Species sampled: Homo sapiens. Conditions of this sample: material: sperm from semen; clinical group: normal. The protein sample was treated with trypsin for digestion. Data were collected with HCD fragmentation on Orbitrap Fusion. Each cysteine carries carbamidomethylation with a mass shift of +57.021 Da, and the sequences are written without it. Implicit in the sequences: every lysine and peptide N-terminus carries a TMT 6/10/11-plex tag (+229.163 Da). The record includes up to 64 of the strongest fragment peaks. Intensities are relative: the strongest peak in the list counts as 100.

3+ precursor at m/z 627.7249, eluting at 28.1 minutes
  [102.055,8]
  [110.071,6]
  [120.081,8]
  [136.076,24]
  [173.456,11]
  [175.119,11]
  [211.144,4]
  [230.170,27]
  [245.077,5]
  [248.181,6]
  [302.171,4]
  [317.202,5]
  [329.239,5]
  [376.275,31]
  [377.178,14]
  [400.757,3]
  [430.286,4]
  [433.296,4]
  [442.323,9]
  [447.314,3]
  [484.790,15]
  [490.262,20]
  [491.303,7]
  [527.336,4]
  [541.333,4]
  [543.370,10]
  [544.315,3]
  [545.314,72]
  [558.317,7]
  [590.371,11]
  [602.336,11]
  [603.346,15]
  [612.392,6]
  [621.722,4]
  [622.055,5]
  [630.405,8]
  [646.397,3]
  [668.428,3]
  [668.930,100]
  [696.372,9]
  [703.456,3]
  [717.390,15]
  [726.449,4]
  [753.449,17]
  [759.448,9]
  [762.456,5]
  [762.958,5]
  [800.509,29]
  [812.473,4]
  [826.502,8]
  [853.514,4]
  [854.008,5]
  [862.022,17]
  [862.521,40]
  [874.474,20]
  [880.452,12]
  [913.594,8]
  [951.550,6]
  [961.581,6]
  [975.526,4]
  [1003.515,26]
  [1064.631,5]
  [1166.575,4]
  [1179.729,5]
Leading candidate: SIDGPIRLPIVDK (confidence 0.99)
PTMs: only the fixed ones
Molecular formula: C80[13C]8H151N19[15N]2O23
Precursor error: +1.5 ppm
Cleavages seen: 11 of 12
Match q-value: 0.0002
Order taken from the database: P5-I6
Assignments: [(376.28, "y1"), (491.30, "y2"), (590.37, "y3"), (703.46, "y4"), (800.51, "y5"), (400.76, "y5 2+"), (913.59, "y6"), (668.93, "y10 2+"), (726.45, "y11 2+"), (317.20, "b1"), (430.29, "b2"), (545.31, "b3"), (602.34, "b4"), (812.47, "b6"), (484.79, "b7 2+"), (541.33, "b8 2+"), (646.40, "b10 2+"), (753.45, "b12 2+"), (951.55, "b7-NH3"), (1064.63, "b8-NH3"), (621.72, "prec-H2O 3+"), (622.06, "prec-NH3 3+"), (211.14, "int PI"), (230.17, "whole tag")]
Likely also present: VLTSEDEYNLLSDR/3 at m/z 628.32, with y1 175.12, y3 377.18, b2 442.32, y4 490.26, b3 543.37, y5 603.35, b4 630.41, y6 717.39, b5 759.45, b6 874.47, y7 880.45, b7 1003.52, b8 1166.58